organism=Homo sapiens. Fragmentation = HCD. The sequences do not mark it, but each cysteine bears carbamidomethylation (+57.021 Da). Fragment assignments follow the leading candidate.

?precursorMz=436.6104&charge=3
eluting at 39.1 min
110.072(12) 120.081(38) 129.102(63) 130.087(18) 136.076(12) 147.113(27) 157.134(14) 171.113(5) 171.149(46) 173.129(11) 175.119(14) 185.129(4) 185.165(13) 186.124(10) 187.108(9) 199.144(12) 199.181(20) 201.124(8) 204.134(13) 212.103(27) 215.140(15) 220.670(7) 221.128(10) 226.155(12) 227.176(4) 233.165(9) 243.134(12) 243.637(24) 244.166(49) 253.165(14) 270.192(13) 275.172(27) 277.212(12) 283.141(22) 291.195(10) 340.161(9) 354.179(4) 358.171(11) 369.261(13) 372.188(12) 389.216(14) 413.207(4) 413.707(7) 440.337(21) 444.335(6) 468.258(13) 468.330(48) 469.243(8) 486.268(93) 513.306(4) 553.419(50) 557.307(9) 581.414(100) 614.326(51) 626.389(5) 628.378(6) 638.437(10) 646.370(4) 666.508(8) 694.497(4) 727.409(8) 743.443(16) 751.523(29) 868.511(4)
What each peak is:
147.113: y1 +K
204.134: y2 +G
275.172: y3 +A
389.216: y4 +N
486.268: y5 +P
243.637: y5^2
557.307: y6 +A
614.326: y7 +G
727.409: y8 +L
270.192: b2 +LR
369.261: b3 +V
468.330: b4 +V
581.414: b5 +L
694.497: b6 +L
751.523: b7 +G
129.102: y1-18
130.087: y1-17
186.124: y2-18
187.108: y2-17
372.188: y4-17
469.243: y5-17
253.165: b2-17
226.155: b4-17^2
440.337: a4
553.419: a5
666.508: a6
171.113: LG internal
171.149: VV-28 internal
199.144: VV internal
199.181: LL-28 internal
212.103: PN internal
227.176: LL internal
283.141: APN internal
340.161: GAPN internal
354.179: APNA internal
Rank 1: LRVVLLGAPNAGK - 99%
Modifications: none | Molecular formula: C59H106N18O15 | Calculated monoisotopic mass: 1306.8085 Da | Precursor mass error: +0.7 ppm | Matched intensity: 71% | Backbone bonds with an ion: 11 of 12